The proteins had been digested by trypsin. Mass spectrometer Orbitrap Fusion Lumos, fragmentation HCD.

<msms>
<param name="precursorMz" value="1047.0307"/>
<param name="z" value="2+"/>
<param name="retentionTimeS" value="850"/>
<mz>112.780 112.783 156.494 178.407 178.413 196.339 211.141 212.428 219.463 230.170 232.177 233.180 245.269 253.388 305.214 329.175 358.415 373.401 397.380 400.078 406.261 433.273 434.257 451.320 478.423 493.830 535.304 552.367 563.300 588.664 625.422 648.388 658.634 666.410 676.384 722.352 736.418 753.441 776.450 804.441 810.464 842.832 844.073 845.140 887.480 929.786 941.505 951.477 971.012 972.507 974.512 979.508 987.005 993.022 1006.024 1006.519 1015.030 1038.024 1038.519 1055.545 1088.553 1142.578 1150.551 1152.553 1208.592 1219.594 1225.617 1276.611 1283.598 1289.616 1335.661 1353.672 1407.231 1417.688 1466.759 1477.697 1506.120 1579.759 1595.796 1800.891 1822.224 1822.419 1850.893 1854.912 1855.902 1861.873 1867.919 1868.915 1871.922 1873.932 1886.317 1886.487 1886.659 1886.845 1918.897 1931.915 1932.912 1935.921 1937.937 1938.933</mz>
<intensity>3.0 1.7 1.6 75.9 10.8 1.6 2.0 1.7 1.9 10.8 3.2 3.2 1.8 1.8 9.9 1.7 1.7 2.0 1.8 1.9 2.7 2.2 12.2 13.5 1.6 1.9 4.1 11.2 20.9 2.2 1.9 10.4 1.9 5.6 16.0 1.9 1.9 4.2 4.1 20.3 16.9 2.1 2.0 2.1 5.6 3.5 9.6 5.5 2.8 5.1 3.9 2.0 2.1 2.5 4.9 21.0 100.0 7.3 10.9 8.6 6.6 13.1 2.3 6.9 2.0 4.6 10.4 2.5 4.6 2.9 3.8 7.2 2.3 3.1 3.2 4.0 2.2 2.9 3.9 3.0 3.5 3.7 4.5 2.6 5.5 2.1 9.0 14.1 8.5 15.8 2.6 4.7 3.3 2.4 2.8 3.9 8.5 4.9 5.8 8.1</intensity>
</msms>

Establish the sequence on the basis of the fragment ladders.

Precursor m/z 1047.0307, charge 2+, neutral mass 2092.047 Da.

y series | from C-terminus | start H2O + H+ (19.018):
y1 451.320: +432.302 = K(+304.21)
y2 552.367: +101.047 = T
y3 666.410: +114.043 = N
y4 753.441: +87.031 = S
y5 810.464: +57.023 = G
y6 941.505: +131.041 = M
y7 1055.545: +114.040 = N
y8 1142.578: +87.033 = S
y9 1289.616: +147.038 = M(+15.99)
Last y ion to MH+: 803.44 = an unassigned stretch

Beginning at a proton (1.007), read the b ions from the N-terminus:
b1 434.257: +433.250 = E with the terminal +304.21
b2 563.300: +129.043 = E
b3 676.384: +113.084 = L/I
b4 804.441: +128.057 = Q
b5 951.477: +147.036 = M(+15.99)
b6 1038.519: +87.042 = S
b7 1152.553: +114.034 = N
b8 1283.598: +131.045 = M

(+304.21)-EEIQM(+15.99)SNMGSNTK(+304.21) is the matched peptide, and its calculated mass is 2092.043 Da. These steps cannot tell L from I.

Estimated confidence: high
Annotation: 305.21 whole tag; 406.26 a1+; 434.26 b1+; 451.32 y1+; 535.30 a2+; 552.37 y2+; 563.30 b2+; 648.39 a3+; 666.41 y3+; 676.38 b3+; 736.42 y4-NH3+; 753.44 y4+; 776.45 a4+; 804.44 b4+; 810.46 y5+; 887.48 b5-CH4SO+; 941.51 y6+; 951.48 b5+; 974.51 b6-CH4SO+; 1015.03 prec-CH4SO++; 1038.02 prec-H2O++; 1038.52 b6+; 1055.55 y7+; 1088.55 b7-CH4SO+; 1142.58 y8+; 1152.55 b7+; 1219.59 b8-CH4SO+; 1225.62 y9-CH4SO+; 1276.61 b9-CH4SO+; 1283.60 b8+; 1289.62 y9+; 1353.67 y10-CH4SO+; 1466.76 y11-CH4SO+; 1477.70 b11-CH4SO+; 1595.80 y12-CH4SO+